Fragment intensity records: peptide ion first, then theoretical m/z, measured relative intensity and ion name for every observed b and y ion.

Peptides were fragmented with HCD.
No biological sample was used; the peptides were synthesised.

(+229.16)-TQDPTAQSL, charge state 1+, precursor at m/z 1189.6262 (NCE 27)
331.218;30 (b1)
459.276;90 (b2)
574.303;999 (b3)
616.330;70 (y6)
671.356;20 (b4)
731.357;10 (y7)
772.404;80 (b5)
843.441;160 (b6)
859.416;20 (y8)
971.500;210 (b7)
1058.532;90 (b8)

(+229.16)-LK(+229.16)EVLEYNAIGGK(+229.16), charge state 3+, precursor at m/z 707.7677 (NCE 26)
302.205;16 (y4++)
376.276;16 (y1)
415.281;48 (b3++)
433.297;113 (y2)
464.815;97 (b4++)
490.319;741 (y3)
521.357;129 (b5++)
585.879;306 (b6++)
603.403;338 (y4)
667.410;290 (b7++)
674.440;177 (y5)
724.432;532 (b8++)
759.950;999 (b9++)
788.483;145 (y6)
816.492;660 (b10++)
845.003;129 (b11++)
873.514;16 (b12++)
890.024;16 (y12++)
928.623;16 (b4)
951.546;81 (y7)
1041.707;16 (b5)
1080.589;32 (y8)
1170.750;32 (b6)
1193.673;32 (y9)
1333.813;16 (b7)

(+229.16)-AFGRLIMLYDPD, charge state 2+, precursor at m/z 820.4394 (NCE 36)
231.098;230 (y2)
301.207;50 (b1)
346.124;40 (y3)
444.287;30 (b6++)
448.276;10 (b2)
509.807;70 (b7++)
566.349;90 (b8++)
647.881;80 (b9++)
661.398;20 (b4)
705.394;999 (b10++)
887.566;20 (b6)
1018.607;20 (b7)
1131.691;30 (b8)
1409.781;50 (b10)

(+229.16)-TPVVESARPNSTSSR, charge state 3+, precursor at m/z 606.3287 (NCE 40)
175.119;440 (y1)
262.151;70 (y2)
331.218;679 (b1)
349.183;70 (y3)
374.683;80 (y7++)
428.271;20 (b2)
450.231;60 (y4)
452.733;30 (y8++)
488.252;50 (y9++)
527.339;619 (b3)
531.768;410 (y10++)
535.314;120 (b8++)
537.263;130 (y5)
596.289;80 (y11++)
626.407;350 (b4)
640.862;30 (b10++)
645.823;140 (y12++)
651.306;140 (y6)
684.378;40 (b11++)
695.358;80 (y13++)
743.884;929 (y14++)
748.358;999 (y7)
755.450;240 (b5)
778.418;60 (b13++)
821.934;140 (b14++)
842.482;90 (b6)
913.519;50 (b7)

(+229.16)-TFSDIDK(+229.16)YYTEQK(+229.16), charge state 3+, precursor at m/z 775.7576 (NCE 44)
331.218;529 (b1)
376.276;410 (y1)
478.286;220 (b2)
504.334;170 (y2)
565.318;140 (b3)
633.377;150 (y3)
680.345;999 (b4)
709.408;30 (y7++)
734.425;100 (y4)
793.429;80 (b5)
897.488;80 (y5)
908.456;470 (b6)
1060.551;40 (y6)

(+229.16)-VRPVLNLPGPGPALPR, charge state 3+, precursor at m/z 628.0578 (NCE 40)
175.119;240 (y1)
243.174;30 (b2++)
272.172;330 (y2)
277.176;130 (y5++)
291.700;10 (b3++)
305.687;20 (y6++)
329.239;60 (b1)
341.234;50 (b4++)
354.214;150 (y7++)
382.724;40 (y8++)
385.256;40 (y3)
397.776;80 (b5++)
431.251;80 (y9++)
454.798;709 (b6++)
456.293;60 (y4)
485.340;60 (b2)
511.340;170 (b7++)
553.346;200 (y5)
559.866;40 (b8++)
588.377;190 (b9++)
610.367;300 (y6)
665.414;290 (b11++)
681.461;40 (b4)
707.420;260 (y7)
764.441;539 (y8)
794.545;70 (b5)
806.001;30 (b14++)
854.527;40 (b15++)
861.494;999 (y9)
908.588;470 (b6)
974.578;60 (y10)
1021.672;150 (b7)
1088.621;50 (y11)
1175.746;80 (b9)
1201.705;20 (y12)
1329.820;30 (b11)
1397.826;60 (y14)